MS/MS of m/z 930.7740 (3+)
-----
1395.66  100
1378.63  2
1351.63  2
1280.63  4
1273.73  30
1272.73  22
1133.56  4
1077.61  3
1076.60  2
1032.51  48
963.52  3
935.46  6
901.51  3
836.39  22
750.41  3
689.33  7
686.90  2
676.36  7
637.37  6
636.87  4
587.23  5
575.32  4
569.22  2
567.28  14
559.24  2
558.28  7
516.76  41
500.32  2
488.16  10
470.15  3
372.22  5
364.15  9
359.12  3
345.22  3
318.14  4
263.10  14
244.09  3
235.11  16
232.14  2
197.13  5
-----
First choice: (+42.01)-GDSWGILFSHPRDFTPVC(+57.02)TTELGR (fairly confident, 90%)
PTMs: acetylation on the N-terminus and carbamidomethylation on C18 | Theoretical neutral mass: 2789.3231 Da | Precursor error: -8.2 ppm | Cleavages seen: 9 of 23 | Source protein: Peroxiredoxin-6 (PRDX6, P30041) | Protein positions: 30-53
Fragment ions: 232.14 = y2 +GR; 345.22 = y3 +L; 575.32 = y5 +TE; 676.36 = y6 +T; 836.39 = y7 +C(+57.02); 935.46 = y8 +V; 1032.51 = y9 +P; 516.76 = y9 2+; 1133.56 = y10 +T; 567.28 = y10 2+; 1280.63 = y11 +F; 197.13 = internal-PV; 235.11 = internal-FS; 263.10 = internal-DF; 364.15 = internal-DFT
Likely co-fragmented peptide: DEGGEVPVLNVSYKPQK (2+, m/z 929.98): 359.12 = b4; 372.22 = y3; 488.16 = b5; 500.32 = y4; 587.23 = b6; 750.41 = y6; 963.52 = y8; 1076.60 = y9; 1272.73 = y11

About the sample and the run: Species: Homo sapiens. Sample details: run type: fraction series; strain: Hep3B; material: cells; health: hepatocellular carcinoma; method: Q Exactive, data-dependent LC-MS/MS; fraction: fraction 1. For these spectra the fragmentation method was HCD.